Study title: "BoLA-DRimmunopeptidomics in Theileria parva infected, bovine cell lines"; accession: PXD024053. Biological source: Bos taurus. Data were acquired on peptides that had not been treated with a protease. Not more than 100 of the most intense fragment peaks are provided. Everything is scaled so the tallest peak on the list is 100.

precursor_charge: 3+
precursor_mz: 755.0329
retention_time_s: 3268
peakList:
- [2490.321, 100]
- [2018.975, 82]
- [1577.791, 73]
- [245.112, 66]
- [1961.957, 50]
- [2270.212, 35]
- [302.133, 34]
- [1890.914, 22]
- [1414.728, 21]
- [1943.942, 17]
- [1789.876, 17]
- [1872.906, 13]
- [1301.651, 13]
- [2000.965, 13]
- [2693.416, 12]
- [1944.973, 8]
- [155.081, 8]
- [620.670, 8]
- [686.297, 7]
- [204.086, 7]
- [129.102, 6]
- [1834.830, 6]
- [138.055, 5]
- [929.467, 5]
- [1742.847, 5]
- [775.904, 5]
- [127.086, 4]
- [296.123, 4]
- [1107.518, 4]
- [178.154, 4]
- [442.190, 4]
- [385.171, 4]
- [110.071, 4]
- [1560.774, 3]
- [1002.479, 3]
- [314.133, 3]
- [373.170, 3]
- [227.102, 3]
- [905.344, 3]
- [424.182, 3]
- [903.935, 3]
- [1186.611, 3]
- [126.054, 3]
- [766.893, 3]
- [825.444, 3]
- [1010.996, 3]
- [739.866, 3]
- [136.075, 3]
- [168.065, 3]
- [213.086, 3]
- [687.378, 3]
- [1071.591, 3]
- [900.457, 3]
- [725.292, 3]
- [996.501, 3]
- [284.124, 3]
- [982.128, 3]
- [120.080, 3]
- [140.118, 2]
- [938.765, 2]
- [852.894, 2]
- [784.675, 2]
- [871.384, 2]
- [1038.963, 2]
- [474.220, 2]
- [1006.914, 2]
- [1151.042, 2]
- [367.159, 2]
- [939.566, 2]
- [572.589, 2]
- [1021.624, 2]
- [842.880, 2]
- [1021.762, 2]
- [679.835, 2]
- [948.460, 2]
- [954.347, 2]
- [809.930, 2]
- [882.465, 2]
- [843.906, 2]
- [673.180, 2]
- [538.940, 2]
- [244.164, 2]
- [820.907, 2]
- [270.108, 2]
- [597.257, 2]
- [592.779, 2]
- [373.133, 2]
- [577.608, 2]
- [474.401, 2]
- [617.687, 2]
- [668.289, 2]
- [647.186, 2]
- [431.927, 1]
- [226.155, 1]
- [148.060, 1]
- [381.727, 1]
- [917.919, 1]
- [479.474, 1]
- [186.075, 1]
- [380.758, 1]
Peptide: VPRKSDLFQDDLYPDTAGPE
Match confidence: 99%
Not ruled out: n/a
PTMs: none | Formula: C100H151N25O35 | Calculated mass: 2262.0804 Da | Precursor error: -1.6 ppm | Matched intensity: 60% | Protein match: Coronin (CORO1C, A0AAA9SY31) | Location: 389-408 | Taxon: Bos taurus | Observed mass: 2262.077 Da | Order not shown by the fragments: V1-Q9, P14-D15
What each peak is: {"120.080": "F immonium", "127.086": "internal-GP-28", "136.075": "Y immonium", "148.060": "y1", "155.081": "internal-GP", "213.086": "internal-PD", "227.102": "y2-18", "245.112": "y2", "284.124": "y3-18", "296.123": "internal-PDT-18", "302.133": "y3", "314.133": "internal-PDT", "373.170": "y4", "385.171": "internal-PDTA", "442.190": "internal-PDTAG", "474.220": "y5", "668.289": "y7-18", "686.297": "y7", "1071.591": "b9", "1186.611": "b10", "1301.651": "b11", "1414.728": "b12", "1560.774": "b13-17", "1577.791": "b13", "1789.876": "b15", "1872.906": "b16-18", "1890.914": "b16", "1943.942": "b17-18", "1961.957": "b17", "2000.965": "b18-18", "2018.975": "b18"}